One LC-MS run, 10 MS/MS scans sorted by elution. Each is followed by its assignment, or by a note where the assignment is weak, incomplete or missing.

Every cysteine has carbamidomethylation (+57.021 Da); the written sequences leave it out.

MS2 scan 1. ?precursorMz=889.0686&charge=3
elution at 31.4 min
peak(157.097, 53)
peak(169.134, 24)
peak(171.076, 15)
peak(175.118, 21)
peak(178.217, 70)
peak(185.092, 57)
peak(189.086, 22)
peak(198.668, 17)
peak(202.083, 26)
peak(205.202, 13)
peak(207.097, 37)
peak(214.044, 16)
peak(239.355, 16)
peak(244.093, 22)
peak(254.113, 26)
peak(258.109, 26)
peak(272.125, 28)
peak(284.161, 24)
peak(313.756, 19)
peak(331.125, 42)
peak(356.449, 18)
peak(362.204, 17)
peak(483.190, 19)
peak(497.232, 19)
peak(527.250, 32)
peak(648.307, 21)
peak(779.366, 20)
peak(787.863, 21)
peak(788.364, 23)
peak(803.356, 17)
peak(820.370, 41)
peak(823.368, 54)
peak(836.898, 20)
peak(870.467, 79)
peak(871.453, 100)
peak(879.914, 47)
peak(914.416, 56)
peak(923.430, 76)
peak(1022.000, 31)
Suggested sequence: SPSPSSPAAVNHHSSSDISPVSNESTS (low)
Peak identities:
207.097,y(2)
820.370,y(8)
185.092,b(2)
272.125,b(3)
823.368,b(17)++
879.914,b(18)++
923.430,b(19)++
189.086,y(2)-H2O
803.356,y(8)-NH3
254.113,b(3)-H2O
914.416,b(19)-H2O++
157.097,a(2)
284.161,int(SPV)
331.125,int(SNE)
527.250,int(PVSNE)

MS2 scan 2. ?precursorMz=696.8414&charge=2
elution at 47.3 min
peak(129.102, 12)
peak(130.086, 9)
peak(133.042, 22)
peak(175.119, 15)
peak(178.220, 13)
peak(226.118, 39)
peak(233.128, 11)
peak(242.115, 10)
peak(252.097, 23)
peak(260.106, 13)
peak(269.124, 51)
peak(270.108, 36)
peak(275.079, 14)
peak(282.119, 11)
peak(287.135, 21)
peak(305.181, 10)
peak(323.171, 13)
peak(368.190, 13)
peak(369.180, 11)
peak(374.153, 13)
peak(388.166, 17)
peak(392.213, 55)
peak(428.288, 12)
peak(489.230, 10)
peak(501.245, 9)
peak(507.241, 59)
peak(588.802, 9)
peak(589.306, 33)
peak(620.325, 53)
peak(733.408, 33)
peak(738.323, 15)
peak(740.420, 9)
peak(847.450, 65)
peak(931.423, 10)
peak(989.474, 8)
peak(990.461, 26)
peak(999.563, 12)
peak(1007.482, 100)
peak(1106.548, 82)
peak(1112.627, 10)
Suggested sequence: ER[+0.9840]VCNLIDSGTK (high)
Source protein: Methylmalonate-semialdehyde/malonate-semialdehyde dehydrogenase [acylating], mitochondrial (ALDH6A1, Q02252)
Peak identities:
305.181,y(3)
392.213,y(4)
507.241,y(5)
620.325,y(6)
733.408,y(7)
847.450,y(8)
1007.482,y(9)
1106.548,y(10)
287.135,b(2)
129.102,y(1)-H2O
130.086,y(1)-NH3
489.230,y(5)-H2O
989.474,y(9)-H2O
990.461,y(9)-NH3
269.124,b(2)-H2O
270.108,b(2)-NH3
368.190,b(3)-H2O
369.180,b(3)-NH3
260.106,int(VC)
275.079,int(CN)
388.166,int(CNL)
501.245,int(CNLI)
133.042,immonium C(cam)

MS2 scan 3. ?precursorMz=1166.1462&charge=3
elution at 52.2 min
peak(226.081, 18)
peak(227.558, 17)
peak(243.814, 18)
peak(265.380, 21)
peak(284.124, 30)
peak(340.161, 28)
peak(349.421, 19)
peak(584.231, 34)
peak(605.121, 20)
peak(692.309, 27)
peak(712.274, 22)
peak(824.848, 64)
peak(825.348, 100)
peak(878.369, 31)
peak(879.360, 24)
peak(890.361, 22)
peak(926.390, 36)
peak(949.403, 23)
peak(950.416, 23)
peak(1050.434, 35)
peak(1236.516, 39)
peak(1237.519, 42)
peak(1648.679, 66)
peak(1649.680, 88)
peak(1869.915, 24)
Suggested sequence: ENPGGQEDVAEAESTGEM[+15.9949]PGEEGETAGEGETEEK selected as M+1 (low) / ENP[+15.9949]GGQEDVAEAESTGEMPGEEGETAGEGETEEK selected as M+1 (very low)
Peak identities (top candidate):
692.309,y(6)
878.369,y(8)
949.403,y(9)
1236.516,y(12)
1648.679,y(16)
824.848,y(16)++
926.390,b(9)
226.081,b(2)-H2O
284.124,int(PGE)
340.161,int(PGGQ)
584.231,int(PGGQED)
825.348,y(16)++ 13C
1237.519,y(12) 13C
1649.680,y(16) 13C

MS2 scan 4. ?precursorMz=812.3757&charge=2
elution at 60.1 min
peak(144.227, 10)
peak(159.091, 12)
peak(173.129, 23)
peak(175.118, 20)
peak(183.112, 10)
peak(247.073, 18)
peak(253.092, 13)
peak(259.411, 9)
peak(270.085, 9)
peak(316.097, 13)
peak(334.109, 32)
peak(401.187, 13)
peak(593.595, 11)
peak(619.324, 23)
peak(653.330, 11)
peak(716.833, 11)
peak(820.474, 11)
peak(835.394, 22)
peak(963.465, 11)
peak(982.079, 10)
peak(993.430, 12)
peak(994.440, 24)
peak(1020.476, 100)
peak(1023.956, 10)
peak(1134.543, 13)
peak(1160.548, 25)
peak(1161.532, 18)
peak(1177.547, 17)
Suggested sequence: MDSLRGQ[+0.9840]TDLMAER (moderate) / MDSLRGQTDLMAER selected as M+1 (very low)
Source protein: Synaptic vesicle glycoprotein 2B (SV2B, Q7L1I2)
Peak identities (top candidate):
175.118,y(1)
619.324,y(5)
835.394,y(7)
1177.547,y(10)
247.073,b(2)
334.109,b(3)
1160.548,y(10)-NH3
316.097,b(3)-H2O

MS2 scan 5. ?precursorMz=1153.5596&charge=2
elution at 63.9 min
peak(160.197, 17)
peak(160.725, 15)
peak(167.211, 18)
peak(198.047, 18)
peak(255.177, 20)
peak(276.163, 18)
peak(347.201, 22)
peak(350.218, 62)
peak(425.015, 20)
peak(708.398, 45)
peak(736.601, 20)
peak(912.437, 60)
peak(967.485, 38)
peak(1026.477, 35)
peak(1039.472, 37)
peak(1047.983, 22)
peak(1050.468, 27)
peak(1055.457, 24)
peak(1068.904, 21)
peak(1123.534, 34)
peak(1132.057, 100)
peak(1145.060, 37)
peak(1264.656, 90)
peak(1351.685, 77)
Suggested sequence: LVHSGSGCRSPSLGSDLTFATR selected as M+1 (high)
Source protein: Beta-2-syntrophin (SNTB2, Q13425)
Peak identities:
276.163,y(2)
347.201,y(3)
708.398,y(6)
967.485,y(9)
1264.656,y(12)
1351.685,y(13)
350.218,b(3)

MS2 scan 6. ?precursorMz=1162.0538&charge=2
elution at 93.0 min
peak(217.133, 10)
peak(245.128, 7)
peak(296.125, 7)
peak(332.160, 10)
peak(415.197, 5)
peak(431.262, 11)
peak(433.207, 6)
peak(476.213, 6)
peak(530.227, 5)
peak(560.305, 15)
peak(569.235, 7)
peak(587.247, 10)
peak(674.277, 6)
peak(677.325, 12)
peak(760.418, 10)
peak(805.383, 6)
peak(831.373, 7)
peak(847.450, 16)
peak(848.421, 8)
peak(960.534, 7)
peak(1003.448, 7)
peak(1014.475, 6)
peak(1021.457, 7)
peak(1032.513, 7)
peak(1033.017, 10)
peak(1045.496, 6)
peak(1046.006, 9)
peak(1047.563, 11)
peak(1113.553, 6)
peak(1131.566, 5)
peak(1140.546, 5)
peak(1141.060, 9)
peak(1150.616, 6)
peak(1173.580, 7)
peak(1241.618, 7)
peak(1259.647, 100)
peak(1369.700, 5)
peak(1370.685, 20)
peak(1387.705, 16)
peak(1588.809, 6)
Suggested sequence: ESPFSGSSRQ[+0.9840]PDSLSSIENAVK (moderate) / ESPFSGSSRQPDSLSSIENAVK selected as M+1 (very low)
Source protein: Interphotoreceptor matrix proteoglycan 2 (IMPG2, Q9BZV3)
Peak identities (top candidate):
431.262,y(4)
560.305,y(5)
760.418,y(7)
847.450,y(8)
960.534,y(9)
1047.563,y(10)
1259.647,y(12)
1370.685,y(13)-H2O
1045.496,y(20)-NH3++
296.125,b(3)-H2O
530.227,b(5)-H2O
587.247,b(6)-H2O
674.277,b(7)-H2O
217.133,int(PF-CO)
245.128,int(PF)
332.160,int(SPF)
476.213,int(PFSGS)
1046.006,y(20)-NH3++ 13C

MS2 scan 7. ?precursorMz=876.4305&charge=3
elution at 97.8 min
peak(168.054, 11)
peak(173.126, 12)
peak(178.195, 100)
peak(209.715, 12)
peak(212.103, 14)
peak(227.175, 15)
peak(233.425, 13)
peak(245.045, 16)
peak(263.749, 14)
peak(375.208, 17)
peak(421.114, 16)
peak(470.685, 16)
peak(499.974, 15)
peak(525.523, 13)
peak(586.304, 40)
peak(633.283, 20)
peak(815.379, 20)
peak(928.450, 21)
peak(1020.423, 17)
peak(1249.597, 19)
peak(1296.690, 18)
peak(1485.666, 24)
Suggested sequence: ILERSHSTEPN[+0.9840]LSSFLNDPNPMK (moderate) / ILERSHSTEPNLSSFLNDPNPMK selected as M+1 (very low)
Source protein: LIM and calponin homology domains-containing protein 1 (LIMCH1, Q9UPQ0)
Peak identities (top candidate):
375.208,y(3)
586.304,y(5)
815.379,y(7)
928.450,y(8)
1249.597,y(11)
227.175,b(2)

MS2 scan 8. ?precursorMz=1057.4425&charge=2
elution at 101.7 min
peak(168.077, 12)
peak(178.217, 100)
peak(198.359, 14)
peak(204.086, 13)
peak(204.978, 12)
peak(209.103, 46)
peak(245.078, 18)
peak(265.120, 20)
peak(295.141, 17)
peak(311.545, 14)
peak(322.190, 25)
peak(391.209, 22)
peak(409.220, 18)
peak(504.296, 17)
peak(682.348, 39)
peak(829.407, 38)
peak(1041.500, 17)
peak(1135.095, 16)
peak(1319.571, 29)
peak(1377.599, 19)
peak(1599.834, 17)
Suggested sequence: AHLSICFPDYDGPNTYED (high)
Source protein: Guanine nucleotide-binding protein G(t) subunit alpha-1 (GNAT1, P11488)
Peak identities:
209.103,b(2)
322.190,b(3)
409.220,b(4)
829.407,b(7)
1041.500,b(9)
1319.571,b(11)
245.078,y(2)-H2O
391.209,b(4)-H2O
504.296,b(5)-H2O
265.120,int(TY)

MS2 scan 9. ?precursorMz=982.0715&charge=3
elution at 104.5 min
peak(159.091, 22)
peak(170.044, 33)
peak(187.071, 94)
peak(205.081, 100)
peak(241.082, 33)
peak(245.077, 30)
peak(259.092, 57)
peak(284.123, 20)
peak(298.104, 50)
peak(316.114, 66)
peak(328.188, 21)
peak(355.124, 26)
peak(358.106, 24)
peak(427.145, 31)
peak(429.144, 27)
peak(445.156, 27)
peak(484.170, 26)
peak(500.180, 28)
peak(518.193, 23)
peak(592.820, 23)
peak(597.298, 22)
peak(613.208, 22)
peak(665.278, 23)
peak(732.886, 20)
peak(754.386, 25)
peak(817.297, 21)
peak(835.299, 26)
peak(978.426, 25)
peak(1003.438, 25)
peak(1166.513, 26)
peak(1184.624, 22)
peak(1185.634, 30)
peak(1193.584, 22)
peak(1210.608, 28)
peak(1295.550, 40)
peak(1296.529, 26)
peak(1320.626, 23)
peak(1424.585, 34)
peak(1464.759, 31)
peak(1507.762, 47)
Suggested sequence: EDMAALEKDYEEVGVDSVEGEGEEEGE (high)
Peak identities:
205.081,y(2)
835.299,y(8)
245.077,b(2)
518.193,b(5)
1003.438,b(9)
1166.513,b(10)
1295.550,b(11)
1424.585,b(12)
187.071,y(2)-H2O
316.114,y(3)-H2O
445.156,y(4)-H2O
817.297,y(8)-H2O
358.106,b(3)-H2O
429.144,b(4)-H2O
500.180,b(5)-H2O
241.082,int(EE-H2O)
259.092,int(EE)

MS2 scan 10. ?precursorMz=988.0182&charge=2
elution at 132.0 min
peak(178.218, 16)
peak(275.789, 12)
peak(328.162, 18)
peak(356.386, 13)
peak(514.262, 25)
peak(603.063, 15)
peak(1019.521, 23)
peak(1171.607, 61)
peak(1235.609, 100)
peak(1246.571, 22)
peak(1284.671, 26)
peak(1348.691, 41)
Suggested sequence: ERQVLLSEPEEAAALYR selected as M+1 (low)
Peak identities:
1019.521,y(9)
1235.609,y(11)
1348.691,y(12)

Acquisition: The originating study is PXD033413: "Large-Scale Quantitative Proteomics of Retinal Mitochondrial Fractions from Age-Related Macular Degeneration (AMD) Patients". Sample source (organism): Homo sapiens. Recorded for this sample: material: retinal pigment epithelium, organelle-enriched fraction; clinical group: early AMD (Minnesota Grading System stage 2). Proteolysis was carried out with trypsin. The instrument used was Orbitrap Fusion Lumos.